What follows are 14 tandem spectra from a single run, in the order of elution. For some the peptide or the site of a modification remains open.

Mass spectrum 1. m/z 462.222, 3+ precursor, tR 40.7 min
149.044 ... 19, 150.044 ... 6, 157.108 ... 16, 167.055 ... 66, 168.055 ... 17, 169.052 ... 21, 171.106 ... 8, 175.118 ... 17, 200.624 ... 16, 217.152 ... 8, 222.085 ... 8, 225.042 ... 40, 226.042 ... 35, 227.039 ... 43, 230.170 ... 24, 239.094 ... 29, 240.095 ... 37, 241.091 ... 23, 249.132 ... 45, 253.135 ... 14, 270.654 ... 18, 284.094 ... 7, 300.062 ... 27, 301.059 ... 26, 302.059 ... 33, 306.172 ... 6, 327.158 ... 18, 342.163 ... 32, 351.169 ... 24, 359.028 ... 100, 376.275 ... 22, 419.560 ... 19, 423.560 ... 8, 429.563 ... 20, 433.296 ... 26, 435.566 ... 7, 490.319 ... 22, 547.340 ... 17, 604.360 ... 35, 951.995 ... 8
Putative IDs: none found

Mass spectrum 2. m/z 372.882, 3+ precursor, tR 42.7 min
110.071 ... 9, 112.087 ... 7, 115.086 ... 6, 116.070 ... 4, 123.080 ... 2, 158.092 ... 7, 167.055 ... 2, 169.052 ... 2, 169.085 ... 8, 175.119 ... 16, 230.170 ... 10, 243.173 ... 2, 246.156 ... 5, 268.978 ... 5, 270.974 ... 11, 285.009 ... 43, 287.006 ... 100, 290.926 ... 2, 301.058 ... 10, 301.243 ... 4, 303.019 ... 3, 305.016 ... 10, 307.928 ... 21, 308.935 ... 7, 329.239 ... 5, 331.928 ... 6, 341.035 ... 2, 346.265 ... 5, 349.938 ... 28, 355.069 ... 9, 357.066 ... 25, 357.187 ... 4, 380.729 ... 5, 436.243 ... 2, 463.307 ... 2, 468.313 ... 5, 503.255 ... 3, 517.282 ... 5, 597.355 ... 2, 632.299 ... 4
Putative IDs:
* [+229.1629]-VREEQAR (prob. 90%)
Ions assigned: 175.119 is y1, 246.156 is y2, 503.255 is y4, 632.299 is y5, 329.239 is b1, 243.173 is b2^2, 436.243 is b5^2, 158.092 is y1-17, 357.187 is y3-17, 468.313 is b2-17, 597.355 is b3-17, 301.243 is a1, 112.087 is imm. R-17, 230.170 is cleaved tag

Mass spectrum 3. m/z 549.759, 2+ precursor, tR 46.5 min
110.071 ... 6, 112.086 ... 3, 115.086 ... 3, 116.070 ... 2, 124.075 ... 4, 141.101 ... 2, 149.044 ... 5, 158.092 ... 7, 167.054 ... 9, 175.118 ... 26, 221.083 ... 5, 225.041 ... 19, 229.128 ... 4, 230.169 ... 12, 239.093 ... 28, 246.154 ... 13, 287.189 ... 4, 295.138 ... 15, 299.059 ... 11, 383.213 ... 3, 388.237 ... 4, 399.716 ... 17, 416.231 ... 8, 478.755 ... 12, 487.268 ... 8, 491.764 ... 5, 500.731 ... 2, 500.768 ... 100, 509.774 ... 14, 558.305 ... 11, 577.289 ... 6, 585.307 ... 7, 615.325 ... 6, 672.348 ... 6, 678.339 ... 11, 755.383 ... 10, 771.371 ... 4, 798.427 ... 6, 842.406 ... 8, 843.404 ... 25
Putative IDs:
* [+229.1629]-GEAAGGT[+79.9663]AR (prob. 90%)
Ions assigned: 175.118 is y1, 246.154 is y2, 287.189 is b1, 416.231 is b2, 487.268 is b3, 558.305 is b4, 615.325 is b5, 672.348 is b6, 158.092 is y1-17, 229.128 is y2-17, 585.307 is y7-98, 755.383 is b7-98, 388.237 is a2, 500.768 is prec-98^2, 112.086 is imm. R-17, 230.169 is cleaved tag

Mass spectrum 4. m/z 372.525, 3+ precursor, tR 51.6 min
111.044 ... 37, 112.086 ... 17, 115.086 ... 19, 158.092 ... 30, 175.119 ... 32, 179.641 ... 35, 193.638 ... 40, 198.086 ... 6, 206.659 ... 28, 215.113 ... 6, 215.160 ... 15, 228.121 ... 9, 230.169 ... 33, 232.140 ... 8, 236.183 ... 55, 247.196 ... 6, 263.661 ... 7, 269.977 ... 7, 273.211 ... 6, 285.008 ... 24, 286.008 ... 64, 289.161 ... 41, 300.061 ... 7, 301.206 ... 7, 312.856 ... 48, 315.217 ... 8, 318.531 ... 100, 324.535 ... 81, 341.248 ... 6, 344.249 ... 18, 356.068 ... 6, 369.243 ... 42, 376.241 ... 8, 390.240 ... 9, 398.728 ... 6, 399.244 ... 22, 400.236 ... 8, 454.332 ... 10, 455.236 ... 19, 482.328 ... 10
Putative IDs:
* [+229.1629]-RLM[+15.9949]T[+79.9663]GGR (prob. 60%)
Ions assigned: 175.119 is y1, 232.140 is y2, 289.161 is y3, 193.638 is b1^2, 158.092 is y1-17, 215.113 is y2-17, 482.328 is b2-17, 112.086 is imm. R-17, 230.169 is cleaved tag

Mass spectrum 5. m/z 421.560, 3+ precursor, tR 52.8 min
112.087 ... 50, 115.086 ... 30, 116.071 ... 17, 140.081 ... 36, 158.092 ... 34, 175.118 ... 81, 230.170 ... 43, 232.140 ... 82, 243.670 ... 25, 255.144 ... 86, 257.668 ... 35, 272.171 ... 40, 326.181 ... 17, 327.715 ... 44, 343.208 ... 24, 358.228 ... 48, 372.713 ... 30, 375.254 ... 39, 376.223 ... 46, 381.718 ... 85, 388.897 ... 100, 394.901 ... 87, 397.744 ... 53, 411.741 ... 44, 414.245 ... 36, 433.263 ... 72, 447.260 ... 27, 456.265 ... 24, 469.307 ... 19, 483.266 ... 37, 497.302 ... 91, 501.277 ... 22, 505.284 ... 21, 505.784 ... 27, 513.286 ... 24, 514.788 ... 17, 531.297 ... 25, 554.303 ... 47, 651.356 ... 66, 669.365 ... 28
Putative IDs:
* [+229.1629]-QRPAS[+79.9663]AAPR (prob. 98%)
Ions assigned: 175.118 is y1, 272.171 is y2, 343.208 is y3, 414.245 is y4, 358.228 is b1, 257.668 is b2^2, 158.092 is y1-17, 255.144 is y2-17, 326.181 is y3-17, 483.266 is y5-98, 554.303 is y6-98, 651.356 is y7-98, 497.302 is b2-17, 376.223 is b5-98^2, 411.741 is b6-98^2, 447.260 is b7-98^2, 388.897 is prec-98^3, 112.087 is imm. R-17, 230.170 is cleaved tag

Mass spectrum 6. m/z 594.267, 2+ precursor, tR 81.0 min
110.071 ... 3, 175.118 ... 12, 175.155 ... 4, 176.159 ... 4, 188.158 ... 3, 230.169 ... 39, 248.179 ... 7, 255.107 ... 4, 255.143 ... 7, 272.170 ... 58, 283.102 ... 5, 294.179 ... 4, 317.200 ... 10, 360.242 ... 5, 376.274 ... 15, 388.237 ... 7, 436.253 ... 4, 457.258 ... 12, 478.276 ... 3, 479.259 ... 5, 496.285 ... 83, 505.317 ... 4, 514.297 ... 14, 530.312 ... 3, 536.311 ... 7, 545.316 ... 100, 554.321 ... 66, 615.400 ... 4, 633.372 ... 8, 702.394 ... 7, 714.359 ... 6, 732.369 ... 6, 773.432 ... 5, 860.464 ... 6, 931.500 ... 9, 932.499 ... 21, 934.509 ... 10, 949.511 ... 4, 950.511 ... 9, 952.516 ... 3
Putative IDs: unknown

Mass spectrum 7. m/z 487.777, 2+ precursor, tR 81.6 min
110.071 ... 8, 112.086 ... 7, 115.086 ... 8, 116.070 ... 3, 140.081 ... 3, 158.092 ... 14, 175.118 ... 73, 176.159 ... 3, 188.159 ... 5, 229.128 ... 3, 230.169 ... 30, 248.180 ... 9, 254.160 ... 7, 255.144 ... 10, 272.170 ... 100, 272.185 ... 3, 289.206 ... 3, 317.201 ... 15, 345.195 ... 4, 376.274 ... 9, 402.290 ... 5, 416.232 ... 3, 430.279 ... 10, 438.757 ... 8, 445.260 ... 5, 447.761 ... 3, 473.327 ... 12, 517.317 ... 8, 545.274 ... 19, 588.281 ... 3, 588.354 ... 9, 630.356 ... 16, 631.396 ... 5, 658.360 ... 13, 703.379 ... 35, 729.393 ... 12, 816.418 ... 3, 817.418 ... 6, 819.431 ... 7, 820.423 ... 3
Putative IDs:
* [+229.1629]-SISADPR (prob. 90%)
Ions assigned: 175.118 is y1, 272.170 is y2, 317.201 is b1, 517.317 is b3, 588.354 is b4, 703.379 is b5, 158.092 is y1-17, 254.160 is y2-18, 255.144 is y2-17, 289.206 is a1, 402.290 is a2, 112.086 is imm. R-17, 230.169 is cleaved tag

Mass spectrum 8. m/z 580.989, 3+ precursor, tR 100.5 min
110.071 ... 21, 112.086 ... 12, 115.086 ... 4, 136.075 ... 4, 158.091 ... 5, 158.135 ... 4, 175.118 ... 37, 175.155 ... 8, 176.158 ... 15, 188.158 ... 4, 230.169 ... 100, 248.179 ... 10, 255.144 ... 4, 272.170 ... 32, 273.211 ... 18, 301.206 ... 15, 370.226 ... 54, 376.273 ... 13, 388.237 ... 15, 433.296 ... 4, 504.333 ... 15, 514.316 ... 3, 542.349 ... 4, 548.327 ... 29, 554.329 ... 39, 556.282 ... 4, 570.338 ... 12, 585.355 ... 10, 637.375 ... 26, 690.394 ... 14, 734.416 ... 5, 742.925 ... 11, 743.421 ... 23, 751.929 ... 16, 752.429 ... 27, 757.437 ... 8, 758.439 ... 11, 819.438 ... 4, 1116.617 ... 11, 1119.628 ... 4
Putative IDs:
* [+229.1629]-AS[+79.9663]PK[+229.1629]EGEAGK[+229.1629] (prob. 95%)
Ions assigned: 376.273 is y1, 433.296 is y2, 504.333 is y3, 690.394 is y5, 819.438 is y6, 637.375 is y8^2, 301.206 is b1, 370.226 is b2-98, 273.211 is a1, 548.327 is prec-98^3, 230.169 is cleaved tag

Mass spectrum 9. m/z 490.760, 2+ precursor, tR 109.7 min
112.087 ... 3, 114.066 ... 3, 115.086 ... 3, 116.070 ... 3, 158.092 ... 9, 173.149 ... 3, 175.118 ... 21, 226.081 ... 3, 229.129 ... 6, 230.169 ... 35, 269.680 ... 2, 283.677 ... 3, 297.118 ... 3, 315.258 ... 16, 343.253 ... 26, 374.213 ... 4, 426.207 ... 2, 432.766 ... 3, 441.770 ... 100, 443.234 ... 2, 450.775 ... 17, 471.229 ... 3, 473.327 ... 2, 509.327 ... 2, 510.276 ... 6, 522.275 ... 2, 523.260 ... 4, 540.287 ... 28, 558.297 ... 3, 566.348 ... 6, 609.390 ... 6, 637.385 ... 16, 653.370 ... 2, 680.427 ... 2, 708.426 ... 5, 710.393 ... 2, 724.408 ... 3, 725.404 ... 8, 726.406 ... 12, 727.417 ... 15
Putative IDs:
* [+229.1629]-LPS[+79.9663]GAAR (prob. 95%)
Ions assigned: 175.118 is y1, 374.213 is y4, 343.253 is b1, 158.092 is y1-17, 229.129 is y2-17, 443.234 is y5-98, 540.287 is y6-98, 509.327 is b3-98, 566.348 is b4-98, 637.385 is b5-98, 708.426 is b6-98, 315.258 is a1, 441.770 is prec-98^2, 112.087 is imm. R-17, 230.169 is cleaved tag

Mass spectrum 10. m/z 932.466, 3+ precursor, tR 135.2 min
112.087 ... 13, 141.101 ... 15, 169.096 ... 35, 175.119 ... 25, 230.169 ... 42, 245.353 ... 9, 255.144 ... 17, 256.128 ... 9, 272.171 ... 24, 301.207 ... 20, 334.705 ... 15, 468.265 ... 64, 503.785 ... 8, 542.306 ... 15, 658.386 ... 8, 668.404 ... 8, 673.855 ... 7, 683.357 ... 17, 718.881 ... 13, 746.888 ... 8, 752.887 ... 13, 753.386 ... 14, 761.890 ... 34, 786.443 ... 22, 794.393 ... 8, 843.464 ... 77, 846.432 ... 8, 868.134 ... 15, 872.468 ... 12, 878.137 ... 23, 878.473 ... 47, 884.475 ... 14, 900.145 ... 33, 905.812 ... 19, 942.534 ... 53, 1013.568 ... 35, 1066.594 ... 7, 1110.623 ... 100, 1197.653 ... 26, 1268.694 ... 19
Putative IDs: none found

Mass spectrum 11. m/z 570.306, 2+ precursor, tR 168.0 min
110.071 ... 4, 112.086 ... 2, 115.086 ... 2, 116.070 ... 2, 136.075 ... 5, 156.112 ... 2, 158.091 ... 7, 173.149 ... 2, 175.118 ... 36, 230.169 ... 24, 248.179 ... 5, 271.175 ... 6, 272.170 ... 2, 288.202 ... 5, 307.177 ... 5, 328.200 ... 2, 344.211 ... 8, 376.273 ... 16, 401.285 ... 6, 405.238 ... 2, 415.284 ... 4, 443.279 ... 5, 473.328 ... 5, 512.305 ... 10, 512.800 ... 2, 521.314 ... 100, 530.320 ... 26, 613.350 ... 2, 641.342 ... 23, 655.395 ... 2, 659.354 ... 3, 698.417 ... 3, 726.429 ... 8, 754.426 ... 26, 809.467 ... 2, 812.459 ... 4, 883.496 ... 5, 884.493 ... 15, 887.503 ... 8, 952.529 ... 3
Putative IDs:
* [+229.1629]-NVS[+79.9663]EIIR (prob. 95%)
Ions assigned: 175.118 is y1, 288.202 is y2, 401.285 is y3, 344.211 is b1, 443.279 is b2, 158.091 is y1-17, 271.175 is y2-17, 698.417 is y6-98, 512.305 is b3-98, 641.342 is b4-98, 754.426 is b5-98, 415.284 is a2, 521.314 is prec-98^2, 112.086 is imm. R-17, 230.169 is cleaved tag

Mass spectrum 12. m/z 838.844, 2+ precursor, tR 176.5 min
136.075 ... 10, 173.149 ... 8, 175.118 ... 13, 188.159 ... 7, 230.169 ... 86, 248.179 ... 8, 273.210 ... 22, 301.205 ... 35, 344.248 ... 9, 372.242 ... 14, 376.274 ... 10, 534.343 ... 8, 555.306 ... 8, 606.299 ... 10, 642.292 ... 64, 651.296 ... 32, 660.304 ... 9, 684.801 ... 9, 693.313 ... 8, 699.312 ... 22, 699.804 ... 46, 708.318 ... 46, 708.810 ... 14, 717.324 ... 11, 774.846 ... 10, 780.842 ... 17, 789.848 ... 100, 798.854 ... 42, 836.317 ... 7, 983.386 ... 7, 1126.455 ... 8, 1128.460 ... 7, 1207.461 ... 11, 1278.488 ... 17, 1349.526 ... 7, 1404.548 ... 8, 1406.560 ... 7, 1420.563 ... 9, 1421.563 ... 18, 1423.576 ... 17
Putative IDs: unknown

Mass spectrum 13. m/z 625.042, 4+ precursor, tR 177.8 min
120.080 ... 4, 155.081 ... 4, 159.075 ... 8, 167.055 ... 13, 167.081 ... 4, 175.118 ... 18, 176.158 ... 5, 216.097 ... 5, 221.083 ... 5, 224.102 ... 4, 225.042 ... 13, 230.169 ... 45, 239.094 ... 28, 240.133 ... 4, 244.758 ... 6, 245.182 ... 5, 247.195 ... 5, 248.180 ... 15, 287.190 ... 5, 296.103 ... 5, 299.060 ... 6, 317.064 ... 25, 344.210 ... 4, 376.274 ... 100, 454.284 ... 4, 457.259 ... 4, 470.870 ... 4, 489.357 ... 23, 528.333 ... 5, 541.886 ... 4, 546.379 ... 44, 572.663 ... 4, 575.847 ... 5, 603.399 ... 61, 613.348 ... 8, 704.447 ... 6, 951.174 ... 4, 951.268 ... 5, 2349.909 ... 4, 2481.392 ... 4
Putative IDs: no confident match

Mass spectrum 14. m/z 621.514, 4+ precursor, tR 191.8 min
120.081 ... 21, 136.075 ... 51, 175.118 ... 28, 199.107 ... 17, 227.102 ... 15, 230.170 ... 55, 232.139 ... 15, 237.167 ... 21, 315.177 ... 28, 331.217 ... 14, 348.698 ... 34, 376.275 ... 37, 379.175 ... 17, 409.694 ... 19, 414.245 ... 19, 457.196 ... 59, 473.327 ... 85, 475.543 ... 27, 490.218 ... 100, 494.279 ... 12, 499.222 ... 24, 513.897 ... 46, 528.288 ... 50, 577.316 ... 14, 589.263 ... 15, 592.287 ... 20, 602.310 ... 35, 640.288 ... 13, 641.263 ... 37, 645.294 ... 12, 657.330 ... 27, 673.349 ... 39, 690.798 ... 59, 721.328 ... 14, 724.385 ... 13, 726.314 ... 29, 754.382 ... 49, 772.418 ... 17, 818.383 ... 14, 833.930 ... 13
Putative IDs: none found

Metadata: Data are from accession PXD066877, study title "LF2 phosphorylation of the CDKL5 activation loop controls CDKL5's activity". Organism of origin: Chlamydomonas reinhardtii. Flagella proteins separated by SDS-PAGE, in-gel trypsin digestion, TMT 6-plex labelling, high-pH reversed-phase fractionation (8 fractions) or Fe-NTA phosphopeptide enrichment; nanoLC C18 on Q Exactive Plus or Orbitrap Fusion. Conditions of this sample: method: TMT 6-plex, Q Exactive Plus. Enzyme: trypsin. Acquired with HCD fragmentation.